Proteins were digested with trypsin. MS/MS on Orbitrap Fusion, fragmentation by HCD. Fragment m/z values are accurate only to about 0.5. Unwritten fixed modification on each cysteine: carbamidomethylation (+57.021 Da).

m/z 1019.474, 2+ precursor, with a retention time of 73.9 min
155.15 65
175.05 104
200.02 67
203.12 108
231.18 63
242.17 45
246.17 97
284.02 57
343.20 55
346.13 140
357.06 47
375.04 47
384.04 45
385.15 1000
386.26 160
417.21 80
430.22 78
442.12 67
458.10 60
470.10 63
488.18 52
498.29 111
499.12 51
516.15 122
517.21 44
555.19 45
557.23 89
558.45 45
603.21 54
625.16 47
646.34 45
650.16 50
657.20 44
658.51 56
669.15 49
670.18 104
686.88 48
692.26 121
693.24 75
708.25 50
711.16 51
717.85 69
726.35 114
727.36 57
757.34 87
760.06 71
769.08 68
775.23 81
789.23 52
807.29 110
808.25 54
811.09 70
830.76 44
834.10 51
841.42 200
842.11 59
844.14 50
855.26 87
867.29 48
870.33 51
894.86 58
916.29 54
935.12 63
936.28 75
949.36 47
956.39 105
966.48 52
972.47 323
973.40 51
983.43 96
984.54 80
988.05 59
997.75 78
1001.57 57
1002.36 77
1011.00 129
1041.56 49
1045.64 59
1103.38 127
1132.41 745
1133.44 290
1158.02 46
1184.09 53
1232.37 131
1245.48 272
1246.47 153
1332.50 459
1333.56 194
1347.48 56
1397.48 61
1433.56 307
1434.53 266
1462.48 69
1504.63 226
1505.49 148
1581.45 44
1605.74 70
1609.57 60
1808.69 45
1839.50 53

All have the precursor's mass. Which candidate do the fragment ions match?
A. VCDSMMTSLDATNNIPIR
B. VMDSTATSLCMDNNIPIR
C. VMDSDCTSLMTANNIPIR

B = VMDSTATSLCMDNNIPIR. Matching the b and y ions to the spectrum gives 6 for A, 14 for B and 8 for C.

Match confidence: very strong
Explained peaks:
- y3, 385.15
- y9, 1132.41
- y11, 1332.50
- y8, 972.47
- y12, 1433.56
- y9 13C, 1133.44
- y10, 1245.48
- y12 13C, 1434.53
- y13, 1504.63
- y7, 841.42
- y11 13C, 1333.56
- y3 13C, 386.26
- y10 13C, 1246.47
- y13 13C, 1505.49
- b3, 346.13
- b5-H2O, 516.15
- y6, 726.35
- y4, 498.29
- a2, 203.12
- y1, 175.05
- b8-H2O, 775.23
- y14, 1605.74
- b2, 231.18
- y6 13C, 727.36
- y8 13C, 973.40
- b5-H2O 13C, 517.21